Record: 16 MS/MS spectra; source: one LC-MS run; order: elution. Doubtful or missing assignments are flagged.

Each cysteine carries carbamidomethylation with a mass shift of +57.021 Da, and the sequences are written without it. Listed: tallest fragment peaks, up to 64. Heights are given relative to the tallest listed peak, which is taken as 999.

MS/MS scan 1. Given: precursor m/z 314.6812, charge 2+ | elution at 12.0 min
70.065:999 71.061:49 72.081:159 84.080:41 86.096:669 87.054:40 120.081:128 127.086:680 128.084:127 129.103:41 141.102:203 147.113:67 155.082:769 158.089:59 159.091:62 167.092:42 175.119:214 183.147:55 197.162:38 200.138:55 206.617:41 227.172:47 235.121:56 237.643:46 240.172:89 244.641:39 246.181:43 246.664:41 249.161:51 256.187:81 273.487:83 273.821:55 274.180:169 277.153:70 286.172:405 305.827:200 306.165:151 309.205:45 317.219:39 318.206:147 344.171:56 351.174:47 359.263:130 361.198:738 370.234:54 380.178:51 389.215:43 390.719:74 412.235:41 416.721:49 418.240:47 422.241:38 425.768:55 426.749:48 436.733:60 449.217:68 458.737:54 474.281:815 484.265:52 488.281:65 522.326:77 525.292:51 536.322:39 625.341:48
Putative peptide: no confident match

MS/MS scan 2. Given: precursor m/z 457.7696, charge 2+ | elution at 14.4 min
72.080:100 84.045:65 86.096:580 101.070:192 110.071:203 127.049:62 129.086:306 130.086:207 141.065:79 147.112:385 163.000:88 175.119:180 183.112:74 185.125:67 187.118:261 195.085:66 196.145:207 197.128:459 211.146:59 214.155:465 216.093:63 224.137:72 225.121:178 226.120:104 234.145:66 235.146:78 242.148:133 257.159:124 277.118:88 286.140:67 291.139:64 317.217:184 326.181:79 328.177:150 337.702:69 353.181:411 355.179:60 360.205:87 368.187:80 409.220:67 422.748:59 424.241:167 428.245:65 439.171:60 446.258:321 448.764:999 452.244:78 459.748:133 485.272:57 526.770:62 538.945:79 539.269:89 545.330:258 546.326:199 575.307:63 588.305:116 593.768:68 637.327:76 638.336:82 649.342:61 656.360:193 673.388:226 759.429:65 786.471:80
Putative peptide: QIQVEGLK, 0.98
Cleavages seen: 6 of 7
Organism: Pseudomonas taiwanensis
Matched peaks:
72.080,immonium V
84.045,immonium E-H2O
86.096,immonium L/I
101.070,a1
130.086,y1-NH3
147.112,y1
214.155,a2
224.137,b2-H2O
225.121,b2-NH3
242.148,b2
286.140,int. VEG
317.217,y3
353.181,b3-NH3
428.245,y4-H2O
446.258,y4
448.764,prec-H2O++
452.244,b4-NH3
545.330,y5
637.327,b6-H2O
656.360,y6-NH3
673.388,y6
786.471,y7

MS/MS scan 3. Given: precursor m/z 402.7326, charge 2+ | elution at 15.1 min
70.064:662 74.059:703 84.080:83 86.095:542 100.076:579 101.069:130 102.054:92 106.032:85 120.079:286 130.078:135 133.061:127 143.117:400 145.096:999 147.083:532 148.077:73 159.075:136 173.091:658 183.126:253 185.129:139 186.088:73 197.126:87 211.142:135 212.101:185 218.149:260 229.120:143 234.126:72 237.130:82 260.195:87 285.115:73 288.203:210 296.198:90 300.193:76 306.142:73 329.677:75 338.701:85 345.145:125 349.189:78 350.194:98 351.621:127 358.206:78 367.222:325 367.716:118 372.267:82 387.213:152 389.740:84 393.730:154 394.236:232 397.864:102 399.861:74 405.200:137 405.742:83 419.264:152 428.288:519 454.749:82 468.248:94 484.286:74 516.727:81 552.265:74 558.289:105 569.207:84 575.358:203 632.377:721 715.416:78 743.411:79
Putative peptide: ATGFPIAK, 0.70
Matched peaks:
70.064,immonium P
74.059,immonium T
84.080,immonium K-NH3
86.095,immonium L/I
120.079,immonium F
145.096,a2
159.075,int. TG
173.091,b2
185.129,int. IA
212.101,b3-H2O
218.149,y2
358.206,y7-H2O++
367.222,y7++
393.730,prec-H2O++
428.288,y4
575.358,y5
632.377,y6
715.416,y7-H2O

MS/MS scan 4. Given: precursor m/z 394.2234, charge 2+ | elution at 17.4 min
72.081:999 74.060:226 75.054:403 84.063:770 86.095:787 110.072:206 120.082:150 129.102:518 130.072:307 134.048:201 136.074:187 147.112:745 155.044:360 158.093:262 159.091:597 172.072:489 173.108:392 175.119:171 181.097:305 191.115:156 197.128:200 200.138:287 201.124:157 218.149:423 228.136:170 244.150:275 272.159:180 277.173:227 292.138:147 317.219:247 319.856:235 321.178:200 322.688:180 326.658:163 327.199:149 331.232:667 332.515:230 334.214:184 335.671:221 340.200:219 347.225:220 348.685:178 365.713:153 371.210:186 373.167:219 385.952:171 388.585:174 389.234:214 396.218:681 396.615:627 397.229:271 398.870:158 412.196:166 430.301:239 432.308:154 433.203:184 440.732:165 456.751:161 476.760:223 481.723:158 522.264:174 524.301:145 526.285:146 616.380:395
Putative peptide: GNWVLAK, 0.98
Cleavages seen: 6 of 6
Organism: Pseudomonas taiwanensis
Matched peaks:
72.081,immonium V
86.095,immonium L/I
129.102,y1-H2O
147.112,y1
155.044,b2-NH3
159.091,immonium W
172.072,b2
200.138,y2-H2O
201.124,y2-NH3
218.149,y2
331.232,y3
365.713,y6++
430.301,y4
616.380,y5

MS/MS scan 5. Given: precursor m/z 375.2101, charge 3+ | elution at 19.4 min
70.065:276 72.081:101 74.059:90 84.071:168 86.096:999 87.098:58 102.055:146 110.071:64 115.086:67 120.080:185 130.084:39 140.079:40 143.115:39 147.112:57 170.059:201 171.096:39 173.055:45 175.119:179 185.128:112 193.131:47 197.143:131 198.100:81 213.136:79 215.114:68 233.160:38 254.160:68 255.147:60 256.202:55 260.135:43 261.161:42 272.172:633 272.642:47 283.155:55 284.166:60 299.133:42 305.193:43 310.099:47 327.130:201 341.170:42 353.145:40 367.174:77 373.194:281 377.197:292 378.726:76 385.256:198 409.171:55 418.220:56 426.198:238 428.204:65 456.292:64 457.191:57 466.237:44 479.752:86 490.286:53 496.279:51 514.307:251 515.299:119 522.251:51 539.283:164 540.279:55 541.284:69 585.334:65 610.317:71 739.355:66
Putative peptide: no confident match

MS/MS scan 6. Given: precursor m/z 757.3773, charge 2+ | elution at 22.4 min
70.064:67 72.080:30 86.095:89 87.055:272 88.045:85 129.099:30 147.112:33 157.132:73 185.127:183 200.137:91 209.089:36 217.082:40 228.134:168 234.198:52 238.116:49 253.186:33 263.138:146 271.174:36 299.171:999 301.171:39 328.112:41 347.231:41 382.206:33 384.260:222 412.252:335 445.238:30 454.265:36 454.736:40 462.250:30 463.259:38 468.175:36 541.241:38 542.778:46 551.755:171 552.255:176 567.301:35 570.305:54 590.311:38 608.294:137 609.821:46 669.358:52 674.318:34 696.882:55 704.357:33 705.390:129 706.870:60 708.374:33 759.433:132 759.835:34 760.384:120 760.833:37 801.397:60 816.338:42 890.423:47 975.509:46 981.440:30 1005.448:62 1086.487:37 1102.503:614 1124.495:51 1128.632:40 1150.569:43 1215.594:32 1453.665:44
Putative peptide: unidentified

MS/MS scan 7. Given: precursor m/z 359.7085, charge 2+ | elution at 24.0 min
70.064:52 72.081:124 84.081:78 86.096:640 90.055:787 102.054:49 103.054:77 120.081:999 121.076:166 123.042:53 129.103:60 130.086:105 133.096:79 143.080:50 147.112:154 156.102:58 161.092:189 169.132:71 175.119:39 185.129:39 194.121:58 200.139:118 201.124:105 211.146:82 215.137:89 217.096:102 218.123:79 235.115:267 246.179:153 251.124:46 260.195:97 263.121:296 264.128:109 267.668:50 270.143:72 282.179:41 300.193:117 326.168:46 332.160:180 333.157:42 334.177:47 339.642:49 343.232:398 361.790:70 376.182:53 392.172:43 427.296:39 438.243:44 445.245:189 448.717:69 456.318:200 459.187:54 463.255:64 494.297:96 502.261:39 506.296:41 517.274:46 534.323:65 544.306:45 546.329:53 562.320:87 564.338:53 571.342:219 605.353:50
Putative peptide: no confident match

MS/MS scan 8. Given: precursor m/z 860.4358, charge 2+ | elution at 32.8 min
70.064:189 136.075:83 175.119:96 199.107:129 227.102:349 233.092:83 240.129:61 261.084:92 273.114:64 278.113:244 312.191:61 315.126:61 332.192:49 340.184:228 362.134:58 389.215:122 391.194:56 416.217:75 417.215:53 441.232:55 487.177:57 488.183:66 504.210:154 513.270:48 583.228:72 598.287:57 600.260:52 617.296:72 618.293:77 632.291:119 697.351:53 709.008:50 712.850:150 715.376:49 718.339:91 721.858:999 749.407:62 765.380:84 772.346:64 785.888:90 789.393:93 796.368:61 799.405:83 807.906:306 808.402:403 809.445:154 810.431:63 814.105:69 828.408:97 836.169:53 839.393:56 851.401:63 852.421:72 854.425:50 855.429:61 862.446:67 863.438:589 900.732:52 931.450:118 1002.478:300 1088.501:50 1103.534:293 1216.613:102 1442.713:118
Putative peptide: no reliable match

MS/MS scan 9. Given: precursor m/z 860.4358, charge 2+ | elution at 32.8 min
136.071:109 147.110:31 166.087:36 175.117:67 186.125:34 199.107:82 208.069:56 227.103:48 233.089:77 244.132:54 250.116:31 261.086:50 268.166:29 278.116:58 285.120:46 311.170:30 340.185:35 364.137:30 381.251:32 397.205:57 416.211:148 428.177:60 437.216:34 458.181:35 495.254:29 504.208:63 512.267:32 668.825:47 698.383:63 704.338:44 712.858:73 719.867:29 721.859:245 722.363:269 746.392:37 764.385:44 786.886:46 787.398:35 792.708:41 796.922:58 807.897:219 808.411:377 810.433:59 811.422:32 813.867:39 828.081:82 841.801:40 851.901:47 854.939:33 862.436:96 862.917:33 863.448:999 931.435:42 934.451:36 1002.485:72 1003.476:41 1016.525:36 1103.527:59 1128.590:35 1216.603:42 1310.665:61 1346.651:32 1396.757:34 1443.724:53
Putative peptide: unknown

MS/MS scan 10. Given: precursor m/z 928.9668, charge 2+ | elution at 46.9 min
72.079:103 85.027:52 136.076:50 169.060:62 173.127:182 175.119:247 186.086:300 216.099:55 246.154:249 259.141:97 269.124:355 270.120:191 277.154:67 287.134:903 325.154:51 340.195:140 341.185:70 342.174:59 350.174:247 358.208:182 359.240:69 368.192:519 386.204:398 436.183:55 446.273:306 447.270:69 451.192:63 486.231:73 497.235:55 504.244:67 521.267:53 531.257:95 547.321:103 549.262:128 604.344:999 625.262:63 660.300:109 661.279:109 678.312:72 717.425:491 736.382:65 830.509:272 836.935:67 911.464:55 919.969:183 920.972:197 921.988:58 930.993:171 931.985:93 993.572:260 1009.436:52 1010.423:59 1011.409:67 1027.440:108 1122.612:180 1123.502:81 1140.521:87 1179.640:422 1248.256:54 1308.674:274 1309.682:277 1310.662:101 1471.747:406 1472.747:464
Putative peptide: unknown

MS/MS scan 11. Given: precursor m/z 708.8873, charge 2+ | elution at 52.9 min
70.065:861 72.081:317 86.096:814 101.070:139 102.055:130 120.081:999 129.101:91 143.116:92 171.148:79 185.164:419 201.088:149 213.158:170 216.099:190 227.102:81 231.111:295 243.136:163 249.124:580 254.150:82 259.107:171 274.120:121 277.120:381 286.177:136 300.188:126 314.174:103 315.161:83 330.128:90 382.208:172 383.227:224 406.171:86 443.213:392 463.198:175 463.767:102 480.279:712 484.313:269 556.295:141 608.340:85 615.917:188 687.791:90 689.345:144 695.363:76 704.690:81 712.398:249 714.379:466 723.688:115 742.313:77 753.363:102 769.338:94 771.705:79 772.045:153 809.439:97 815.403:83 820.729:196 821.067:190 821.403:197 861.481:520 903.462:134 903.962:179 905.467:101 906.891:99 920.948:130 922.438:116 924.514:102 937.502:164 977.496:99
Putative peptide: unidentified

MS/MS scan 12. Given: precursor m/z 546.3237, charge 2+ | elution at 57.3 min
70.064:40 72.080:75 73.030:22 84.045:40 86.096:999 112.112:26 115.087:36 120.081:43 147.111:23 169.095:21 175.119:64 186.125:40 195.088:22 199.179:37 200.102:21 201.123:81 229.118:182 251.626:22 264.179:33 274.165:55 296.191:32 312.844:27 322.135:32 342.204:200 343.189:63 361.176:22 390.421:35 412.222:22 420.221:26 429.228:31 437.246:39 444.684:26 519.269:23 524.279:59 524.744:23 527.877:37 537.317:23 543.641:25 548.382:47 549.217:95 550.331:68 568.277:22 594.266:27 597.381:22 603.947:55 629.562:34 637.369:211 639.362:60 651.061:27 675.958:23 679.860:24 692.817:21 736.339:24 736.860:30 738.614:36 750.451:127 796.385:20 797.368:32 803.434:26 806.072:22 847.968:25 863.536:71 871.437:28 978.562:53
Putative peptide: unknown

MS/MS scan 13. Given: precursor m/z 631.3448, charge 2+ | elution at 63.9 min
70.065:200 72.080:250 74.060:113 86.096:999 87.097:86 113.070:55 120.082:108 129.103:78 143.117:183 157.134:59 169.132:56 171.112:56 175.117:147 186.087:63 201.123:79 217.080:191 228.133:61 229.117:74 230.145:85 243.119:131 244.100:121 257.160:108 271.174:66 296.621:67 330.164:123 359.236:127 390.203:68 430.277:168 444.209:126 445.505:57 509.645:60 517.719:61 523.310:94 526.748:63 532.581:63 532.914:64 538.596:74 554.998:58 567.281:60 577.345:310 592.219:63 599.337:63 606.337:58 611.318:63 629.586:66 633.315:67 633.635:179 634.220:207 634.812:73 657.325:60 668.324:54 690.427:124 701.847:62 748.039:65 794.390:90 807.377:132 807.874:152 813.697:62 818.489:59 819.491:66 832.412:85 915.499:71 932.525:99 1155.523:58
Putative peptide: unknown

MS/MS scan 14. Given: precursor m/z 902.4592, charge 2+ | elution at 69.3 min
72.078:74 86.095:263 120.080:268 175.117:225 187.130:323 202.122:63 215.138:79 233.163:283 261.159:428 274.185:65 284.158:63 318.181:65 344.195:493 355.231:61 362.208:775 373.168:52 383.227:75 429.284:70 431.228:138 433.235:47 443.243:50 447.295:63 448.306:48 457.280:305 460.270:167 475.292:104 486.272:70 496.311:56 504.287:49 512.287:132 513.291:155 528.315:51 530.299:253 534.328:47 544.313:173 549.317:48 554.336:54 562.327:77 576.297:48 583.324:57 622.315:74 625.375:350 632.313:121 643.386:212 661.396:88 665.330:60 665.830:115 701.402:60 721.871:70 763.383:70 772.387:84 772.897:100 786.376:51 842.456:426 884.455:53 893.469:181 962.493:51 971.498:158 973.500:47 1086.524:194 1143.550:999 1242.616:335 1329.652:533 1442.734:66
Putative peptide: unidentified

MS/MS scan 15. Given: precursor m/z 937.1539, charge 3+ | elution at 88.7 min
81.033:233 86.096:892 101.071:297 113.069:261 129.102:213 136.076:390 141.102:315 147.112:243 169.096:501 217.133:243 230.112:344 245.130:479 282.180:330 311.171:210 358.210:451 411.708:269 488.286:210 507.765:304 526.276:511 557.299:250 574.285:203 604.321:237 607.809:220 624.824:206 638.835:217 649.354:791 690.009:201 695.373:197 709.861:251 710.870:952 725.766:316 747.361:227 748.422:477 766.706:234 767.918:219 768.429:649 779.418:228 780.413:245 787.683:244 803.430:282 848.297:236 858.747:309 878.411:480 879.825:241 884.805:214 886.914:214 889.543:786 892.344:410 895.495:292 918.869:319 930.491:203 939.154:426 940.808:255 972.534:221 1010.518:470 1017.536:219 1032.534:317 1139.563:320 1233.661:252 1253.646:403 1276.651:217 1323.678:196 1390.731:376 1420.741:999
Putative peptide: unknown

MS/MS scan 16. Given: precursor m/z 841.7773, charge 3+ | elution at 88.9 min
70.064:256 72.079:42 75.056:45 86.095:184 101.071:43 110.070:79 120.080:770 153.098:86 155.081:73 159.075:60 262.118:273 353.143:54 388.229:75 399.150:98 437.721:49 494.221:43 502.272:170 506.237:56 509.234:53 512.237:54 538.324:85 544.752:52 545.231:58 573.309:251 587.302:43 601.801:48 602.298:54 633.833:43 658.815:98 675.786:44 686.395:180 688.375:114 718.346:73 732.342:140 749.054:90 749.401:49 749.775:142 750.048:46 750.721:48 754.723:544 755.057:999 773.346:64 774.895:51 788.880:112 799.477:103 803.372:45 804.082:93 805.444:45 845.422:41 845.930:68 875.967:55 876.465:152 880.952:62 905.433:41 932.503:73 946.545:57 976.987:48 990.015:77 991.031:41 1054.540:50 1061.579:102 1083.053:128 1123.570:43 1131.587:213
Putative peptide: not identified

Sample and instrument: Source species: Pseudomonas taiwanensis. Recorded for this sample: strain: VLB120; material: cells. Protease used: trypsin. The instrument was 6550 iFunnel Q-TOF LC/MS.